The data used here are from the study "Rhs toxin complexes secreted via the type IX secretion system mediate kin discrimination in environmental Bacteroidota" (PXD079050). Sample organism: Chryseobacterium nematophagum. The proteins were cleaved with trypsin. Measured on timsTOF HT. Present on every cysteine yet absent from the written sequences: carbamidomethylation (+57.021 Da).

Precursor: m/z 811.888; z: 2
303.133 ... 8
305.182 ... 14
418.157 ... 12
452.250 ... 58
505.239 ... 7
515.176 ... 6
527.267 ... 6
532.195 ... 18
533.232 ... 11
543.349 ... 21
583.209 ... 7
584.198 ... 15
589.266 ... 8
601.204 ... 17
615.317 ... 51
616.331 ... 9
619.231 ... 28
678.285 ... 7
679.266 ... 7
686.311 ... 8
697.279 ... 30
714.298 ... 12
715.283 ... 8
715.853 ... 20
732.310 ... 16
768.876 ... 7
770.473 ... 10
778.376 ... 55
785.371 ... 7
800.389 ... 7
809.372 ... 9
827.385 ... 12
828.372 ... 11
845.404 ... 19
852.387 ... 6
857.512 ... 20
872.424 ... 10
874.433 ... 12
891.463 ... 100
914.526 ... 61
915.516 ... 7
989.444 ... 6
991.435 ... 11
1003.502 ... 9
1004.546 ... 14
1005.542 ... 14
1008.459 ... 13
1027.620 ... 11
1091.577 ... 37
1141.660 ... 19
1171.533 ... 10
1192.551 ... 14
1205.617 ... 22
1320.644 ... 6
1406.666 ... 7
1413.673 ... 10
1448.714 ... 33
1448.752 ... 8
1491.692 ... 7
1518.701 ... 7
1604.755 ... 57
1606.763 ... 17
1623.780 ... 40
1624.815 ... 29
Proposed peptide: SSQDNSILYYFTGK (0.99)
Modifications: none
Elemental formula: C73H107N17O25
Calculated mass: 1621.7624 Da
Share of listed intensity explained: 54%
Backbone bonds with an ion: 10 of 13
Organism: Chryseobacterium nematophagum
Measured neutral mass: 1621.761 Da
Interpreted peaks:
ion	m/z
b3+	303.13
y3+	305.18
b4+	418.16
y4+	452.25
b5-NH3+	515.18
b5+	532.20
y5+	615.32
b6+	619.23
b7-H2O+	714.30
b7-NH3+	715.28
y12-H2O++	715.85
b7+	732.31
y6+	778.38
b8-H2O+	827.39
b8-NH3+	828.37
b8+	845.40
y7-NH3+	874.43
y7+	891.46
b9-NH3+	991.44
y8+	1004.55
y8+ iso1	1005.54
b9+	1008.46
y9+	1091.58
b10+	1171.53
y10+	1205.62
y11+	1320.64
y12+	1448.71
y13-NH3+	1518.70